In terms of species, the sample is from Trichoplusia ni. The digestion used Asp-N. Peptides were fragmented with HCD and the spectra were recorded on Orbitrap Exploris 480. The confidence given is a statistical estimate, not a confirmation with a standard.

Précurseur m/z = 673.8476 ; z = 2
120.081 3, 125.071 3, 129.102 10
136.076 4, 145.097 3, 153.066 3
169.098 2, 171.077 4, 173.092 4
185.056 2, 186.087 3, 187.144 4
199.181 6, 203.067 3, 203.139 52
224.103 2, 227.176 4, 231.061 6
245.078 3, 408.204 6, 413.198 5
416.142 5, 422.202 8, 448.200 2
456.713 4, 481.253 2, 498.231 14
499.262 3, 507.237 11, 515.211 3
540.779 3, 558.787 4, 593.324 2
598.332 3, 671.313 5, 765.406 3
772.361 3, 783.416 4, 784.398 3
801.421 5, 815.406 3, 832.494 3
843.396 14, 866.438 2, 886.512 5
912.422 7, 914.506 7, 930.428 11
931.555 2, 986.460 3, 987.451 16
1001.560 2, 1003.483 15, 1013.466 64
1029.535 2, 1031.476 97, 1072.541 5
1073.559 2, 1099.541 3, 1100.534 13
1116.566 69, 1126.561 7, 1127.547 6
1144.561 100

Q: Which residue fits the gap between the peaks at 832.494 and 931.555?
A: Observed difference: 99.061. Matching residue: valine (V). Residue mass: 99.068.

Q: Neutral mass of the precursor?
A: 1345.681 Da [(m/z − 1.00728) × 2].

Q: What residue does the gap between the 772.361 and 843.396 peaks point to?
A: Subtraction gives 71.035, which matches the residue mass of alanine (A) (71.037).

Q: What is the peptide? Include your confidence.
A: DDGQVRTASTIIA
Probability correct: 0.99
Not ruled out: n/a

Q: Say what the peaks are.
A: 1144.56 [b11], 1031.48 [b10], 1116.57 [a11], 1013.47 [b10-H2O], 203.14 [y2], 1003.48 [a10], 843.40 [b8], 930.43 [b9], 507.24 [b10-H2O^2], 422.20 [b8^2], 912.42 [b9-H2O], 231.06 [b2], 199.18 [internal II-CO], 671.31 [b6], 416.14 [b4], 413.20 [b8-H2O^2], 456.71 [b9-H2O^2], 173.09 [internal TA], 227.18 [internal II], 815.41 [a8], 186.09 [internal GQ], 145.10 [internal TA-CO], 832.49 [y8], 772.36 [b7], 203.07 [a2], 515.21 [b5], 931.56 [y9]

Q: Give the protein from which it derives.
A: Single-stranded DNA-binding protein, mitochondrial (LOC113508427, A0A7E5X262), residues 121 to 133.

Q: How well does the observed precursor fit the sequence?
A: Expected m/z 673.8492; deviation -2.3 ppm.

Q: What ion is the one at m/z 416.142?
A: m/z 416.142 is assigned as b4, that is, the first 4 residues (DDGQ), charge 1+.

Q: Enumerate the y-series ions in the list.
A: y2, y8 and y9.